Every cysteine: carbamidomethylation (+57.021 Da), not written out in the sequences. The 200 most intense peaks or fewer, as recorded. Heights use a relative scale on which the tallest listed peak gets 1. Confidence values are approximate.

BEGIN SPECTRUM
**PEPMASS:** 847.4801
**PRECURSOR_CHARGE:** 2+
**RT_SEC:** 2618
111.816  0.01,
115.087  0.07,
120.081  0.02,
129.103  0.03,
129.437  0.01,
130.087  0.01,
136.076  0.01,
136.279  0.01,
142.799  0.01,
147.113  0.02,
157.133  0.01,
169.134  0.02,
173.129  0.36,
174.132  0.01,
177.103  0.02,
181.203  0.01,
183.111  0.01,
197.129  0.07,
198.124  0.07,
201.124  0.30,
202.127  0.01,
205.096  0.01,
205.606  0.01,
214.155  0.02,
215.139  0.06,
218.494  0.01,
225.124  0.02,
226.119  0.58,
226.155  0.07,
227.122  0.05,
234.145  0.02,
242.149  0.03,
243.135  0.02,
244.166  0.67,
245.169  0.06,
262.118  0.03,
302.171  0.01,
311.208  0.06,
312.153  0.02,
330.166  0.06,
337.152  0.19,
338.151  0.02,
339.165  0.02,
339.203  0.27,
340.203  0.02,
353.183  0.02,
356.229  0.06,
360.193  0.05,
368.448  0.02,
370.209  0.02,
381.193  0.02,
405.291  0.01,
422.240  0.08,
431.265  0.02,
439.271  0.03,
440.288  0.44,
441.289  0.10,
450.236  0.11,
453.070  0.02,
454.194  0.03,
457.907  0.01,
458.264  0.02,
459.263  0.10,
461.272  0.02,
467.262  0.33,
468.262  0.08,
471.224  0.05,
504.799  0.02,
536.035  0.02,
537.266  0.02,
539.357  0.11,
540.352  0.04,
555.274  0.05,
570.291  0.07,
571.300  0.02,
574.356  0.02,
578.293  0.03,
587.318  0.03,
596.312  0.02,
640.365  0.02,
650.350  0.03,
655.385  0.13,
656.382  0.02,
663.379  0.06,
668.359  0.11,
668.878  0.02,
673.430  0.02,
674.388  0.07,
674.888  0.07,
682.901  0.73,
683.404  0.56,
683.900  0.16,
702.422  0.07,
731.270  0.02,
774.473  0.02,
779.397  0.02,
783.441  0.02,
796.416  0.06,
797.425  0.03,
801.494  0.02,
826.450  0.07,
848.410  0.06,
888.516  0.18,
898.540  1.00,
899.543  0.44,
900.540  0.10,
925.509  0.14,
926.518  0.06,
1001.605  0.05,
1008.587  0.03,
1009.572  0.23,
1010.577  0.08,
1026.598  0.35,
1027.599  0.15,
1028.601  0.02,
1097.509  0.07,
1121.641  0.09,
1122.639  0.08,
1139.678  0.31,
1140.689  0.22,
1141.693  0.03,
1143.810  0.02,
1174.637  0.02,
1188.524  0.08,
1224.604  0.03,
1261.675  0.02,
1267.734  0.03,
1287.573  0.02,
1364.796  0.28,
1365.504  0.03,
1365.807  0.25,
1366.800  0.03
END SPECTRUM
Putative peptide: SLEPQIQPVYVPVPK, 99%
PTMs: none; Elemental formula: C80H128N18O22; Theoretical neutral mass: 1692.9451 Da; Matched intensity: 80%; Protein's organism: Homo sapiens; Measured neutral mass: 1692.946 Da; Order not shown by the fragments: S1-L2, P12-V13
Marked peaks: [(898.540, "y8"), (682.901, "y12^2"), (244.166, "y2"), (226.119, "internal PQ"), (683.404, "y12^2+i"), (440.288, "y4"), (899.543, "y8+i"), (173.129, "a2"), (1026.598, "y9"), (467.262, "internal PQIQ"), (1139.678, "y10"), (201.124, "b2"), (1364.796, "y12"), (339.203, "internal PQI"), (1365.807, "y12+i"), (1009.572, "y9-NH3"), (1140.689, "y10+i"), (683.900, "y12^2+2i"), (1027.599, "y9+i"), (655.385, "internal PVYVPV"), (539.357, "y5"), (668.359, "b6"), (900.540, "y8+2i"), (459.263, "internal PVYV"), (441.289, "y4+i"), (1010.577, "y9-NH3+i"), (468.262, "internal PQIQ+i"), (674.888, "y12-NH3^2+i"), (702.422, "y6"), (226.155, "y2-H2O"), (197.129, "internal PV"), (674.388, "y12-NH3^2"), (198.124, "internal PQ-CO"), (245.169, "y2+i"), (796.416, "b7"), (663.379, "internal PQIQPV"), (215.139, "internal LE-CO"), (330.166, "b3"), (360.193, "internal PVY"), (227.122, "internal PQ+i"), (555.274, "b5"), (650.350, "b6-H2O"), (1366.800, "y12+2i"), (242.149, "internal QI"), (1267.734, "y11"), (797.425, "b7+i"), (129.103, "y1-H2O"), (1141.693, "y10+2i"), (370.209, "internal QIQ"), (640.365, "a6"), (1028.601, "y9+2i"), (779.397, "b7-NH3"), (225.124, "internal LE-H2O"), (340.203, "internal PQI+i"), (147.113, "y1"), (801.494, "y7"), (169.134, "internal PV-CO"), (243.135, "internal LE"), (537.266, "b5-H2O"), (214.155, "internal QI-CO"), (312.153, "b3-H2O"), (174.132, "a2+i"), (302.171, "a3"), (202.127, "b2+i"), (136.076, "immonium Y"), (183.111, "b2-H2O"), (130.087, "y1-NH3")]

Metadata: Sample from Homo sapiens. Spectra were acquired by HCD fragmentation.